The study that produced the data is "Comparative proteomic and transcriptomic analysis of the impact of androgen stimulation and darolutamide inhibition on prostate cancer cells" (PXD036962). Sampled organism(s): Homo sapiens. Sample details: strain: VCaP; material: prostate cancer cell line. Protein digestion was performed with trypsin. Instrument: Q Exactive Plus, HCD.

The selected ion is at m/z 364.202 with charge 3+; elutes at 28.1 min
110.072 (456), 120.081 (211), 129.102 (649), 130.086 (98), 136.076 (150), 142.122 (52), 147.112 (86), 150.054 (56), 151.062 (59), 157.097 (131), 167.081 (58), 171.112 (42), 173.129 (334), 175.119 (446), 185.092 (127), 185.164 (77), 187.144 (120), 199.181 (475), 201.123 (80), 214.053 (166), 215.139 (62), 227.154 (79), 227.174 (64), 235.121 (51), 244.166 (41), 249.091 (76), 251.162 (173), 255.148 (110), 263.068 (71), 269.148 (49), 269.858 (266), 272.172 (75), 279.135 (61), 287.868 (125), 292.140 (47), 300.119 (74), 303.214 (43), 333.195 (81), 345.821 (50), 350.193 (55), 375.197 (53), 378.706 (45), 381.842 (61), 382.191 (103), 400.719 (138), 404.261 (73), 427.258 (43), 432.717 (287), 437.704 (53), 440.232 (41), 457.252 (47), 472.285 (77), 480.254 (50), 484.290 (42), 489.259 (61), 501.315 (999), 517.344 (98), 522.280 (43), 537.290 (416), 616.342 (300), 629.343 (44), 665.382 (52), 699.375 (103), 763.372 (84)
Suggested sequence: LLTM[+15.9949]DPTKR
Confidence in the match: very high, 99%
PTMs: oxidation on M4; Explained intensity: 40%; Bonds covered: 8 of 8; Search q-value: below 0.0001; From protein: Cyclin-dependent kinase 19 (CDK19, Q9BWU1); Protein positions: 315-323; Precursor neutral mass: 1089.584 Da
Fragment ions:
110.072 456 n/a
120.081 211 n/a
129.102 649 n/a
130.086 98 n/a
136.076 150 n/a
142.122 52 n/a
147.112 86 n/a
150.054 56 n/a
151.062 59 n/a
157.097 131 n/a
167.081 58 n/a
171.112 42 n/a
173.129 334 n/a
175.119 446 y1
185.092 127 n/a
185.164 77 n/a
187.144 120 n/a
199.181 475 a2
201.123 80 n/a
214.053 166 n/a
215.139 62 n/a
227.154 79 n/a
227.174 64 b2
235.121 51 n/a
244.166 41 n/a
249.091 76 n/a
251.162 173 y4++
255.148 110 n/a
263.068 71 n/a
269.148 49 n/a
269.858 266 n/a
272.172 75 n/a
279.135 61 n/a
287.868 125 n/a
292.140 47 n/a
300.119 74 n/a
303.214 43 y2
333.195 81 n/a
345.821 50 n/a
350.193 55 y6-CH4SO++
375.197 53 n/a
378.706 45 n/a
381.842 61 n/a
382.191 103 y6++
400.719 138 y7-CH4SO++
404.261 73 y3
427.258 43 n/a
432.717 287 y7++
437.704 53 n/a
440.232 41 n/a
457.252 47 b4-H2O
472.285 77 n/a
480.254 50 y8-H2O++
484.290 42 y4-NH3
489.259 61 y8++
501.315 999 y4
517.344 98 n/a
522.280 43 n/a
537.290 416 n/a
616.342 300 y5
629.343 44 n/a
665.382 52 n/a
699.375 103 y6-CH4SO
763.372 84 y6